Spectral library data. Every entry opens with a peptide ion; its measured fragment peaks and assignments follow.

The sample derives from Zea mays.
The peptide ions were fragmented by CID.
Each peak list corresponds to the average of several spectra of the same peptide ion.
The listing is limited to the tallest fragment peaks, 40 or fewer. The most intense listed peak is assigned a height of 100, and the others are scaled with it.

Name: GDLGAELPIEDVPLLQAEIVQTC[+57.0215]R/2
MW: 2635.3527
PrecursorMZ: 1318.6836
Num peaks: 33
343.152 8 b4
436.190 9 y3
543.229 19 b6
564.247 44 y4
576.295 10
599.331 8
628.315 25 a7
638.308 13 b7-H2O
656.318 100 b7
663.312 31 y5
686.396 6
753.372 11 b8
776.392 9 y6
778.402 7
867.447 8
926.473 16
976.481 8 y8
977.477 17 b10-H2O
991.020 13 y17²⁺
991.513 29 y17²⁺ isotope
995.497 18 b10
1047.548 5 y18²⁺
1048.051 21
1104.532 20 y9
1111.515 11
1112.072 19 y19²⁺
1209.582 20 b12
1217.609 8 y10
1295.609 9
1309.659 8 parent-H2O²⁺
1310.661 13
1346.664 7
1427.750 25 y12
Reliability: 99%

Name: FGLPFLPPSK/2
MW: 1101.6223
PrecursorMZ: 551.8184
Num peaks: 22
205.094 4 b2
245.123 4 internal PF
300.150 4
318.175 5 b3
331.191 7 y3
393.225 30 y7²⁺
410.233 5 y4-H2O
415.227 3 b4
428.243 74 y4
449.766 4 y8²⁺
528.309 2
534.299 3 a5
541.326 21 y5
562.293 5 b5
639.341 3 internal PFLPPS
647.380 5 a6
675.375 5 b6
688.393 23 y6
767.433 2 y7-H2O
785.444 100 y7
898.528 4 y8
955.547 9 y9
Reliability: 99%

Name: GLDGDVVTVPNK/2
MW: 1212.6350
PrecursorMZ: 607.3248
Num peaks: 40
286.137 16 b3
341.174 12 y3-NH3
343.157 12 b4
358.202 100 y3
359.150 9
387.148 9 internal DGDV
440.172 14 b5-H2O
457.269 24 y4
458.179 25 b5
467.251 16
539.237 10 b6-H2O
557.250 37 b6
557.778 9
558.314 50 y5
569.249 19
572.788 8
587.261 13
598.310 8 parent-H2O²⁺
599.770 14
656.318 23 b7
657.386 78 y6
668.316 23
726.429 11
727.418 10
728.428 16
740.359 11
743.428 9
756.446 35 y7
757.362 11 b8
825.412 11
832.383 8
838.419 12 b9-H2O
871.476 20 y8
886.455 10
889.412 32
928.497 39 y9
955.457 10
988.477 14
1000.502 11
1043.522 64 y10
Reliability: 99%